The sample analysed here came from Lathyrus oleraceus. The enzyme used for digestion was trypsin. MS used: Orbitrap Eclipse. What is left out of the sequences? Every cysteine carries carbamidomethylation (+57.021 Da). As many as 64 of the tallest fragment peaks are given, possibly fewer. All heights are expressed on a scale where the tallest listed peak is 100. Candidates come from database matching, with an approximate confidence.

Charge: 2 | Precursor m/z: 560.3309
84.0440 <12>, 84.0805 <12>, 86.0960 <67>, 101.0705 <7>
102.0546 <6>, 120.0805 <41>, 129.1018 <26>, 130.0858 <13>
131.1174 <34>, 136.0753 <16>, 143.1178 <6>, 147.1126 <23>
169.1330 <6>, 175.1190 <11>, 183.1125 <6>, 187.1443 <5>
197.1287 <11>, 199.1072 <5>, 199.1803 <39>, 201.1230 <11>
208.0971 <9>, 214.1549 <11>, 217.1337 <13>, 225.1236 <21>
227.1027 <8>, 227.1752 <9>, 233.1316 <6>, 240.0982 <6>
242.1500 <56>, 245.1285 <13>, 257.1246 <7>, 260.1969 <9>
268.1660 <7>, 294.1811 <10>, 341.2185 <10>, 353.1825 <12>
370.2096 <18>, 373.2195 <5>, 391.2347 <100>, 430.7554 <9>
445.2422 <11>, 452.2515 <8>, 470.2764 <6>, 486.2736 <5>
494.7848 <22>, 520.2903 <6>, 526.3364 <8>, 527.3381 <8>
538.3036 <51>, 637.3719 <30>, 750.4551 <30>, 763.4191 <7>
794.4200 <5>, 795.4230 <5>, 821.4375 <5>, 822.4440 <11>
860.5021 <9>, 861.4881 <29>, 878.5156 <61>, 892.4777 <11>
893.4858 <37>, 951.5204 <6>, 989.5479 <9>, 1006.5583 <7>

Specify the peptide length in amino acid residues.
9 amino acid residues.

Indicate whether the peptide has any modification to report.
No, there is none to report.

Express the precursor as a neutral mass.
With 1.00728 as the proton mass, (m/z − 1.00728) × 2 = 1118.647 Da.

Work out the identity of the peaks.
immonium Q-NH3 84.0440 | immonium K-NH3 84.0805 | immonium L/I 86.0960 | immonium Q 101.0705 | immonium F 120.0805 | y(1)-H2O 129.1018 | y(1)-NH3 130.0858 | y(1) 147.1126 | a(2) 214.1549 | int(FP-CO) 217.1337 | b(2)-NH3 225.1236 | b(2) 242.1500 | int(FP) 245.1285 | int(QQ) 257.1246 | y(2) 294.1811 | int(QIV) 341.2185 | b(3)-NH3 353.1825 | b(3) 370.2096 | y(3) 391.2347 | y(4)-H2O 520.2903 | y(4) 538.3036 | y(5) 637.3719 | y(6) 750.4551 | y(7)-NH3 861.4881 | y(7) 878.5156 | y(8)-NH3 989.5479

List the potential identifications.
1) LQQIVFPFK, 99%

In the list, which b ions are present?
b2 and b3.

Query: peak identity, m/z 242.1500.
The signal at m/z 242.1500 corresponds to b(2), namely the first 2 residues (LQ), charge 1+.

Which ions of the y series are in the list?
y1, y2, y3, y4, y5, y6 and y7.

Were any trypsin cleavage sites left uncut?
Missed cleavages: none.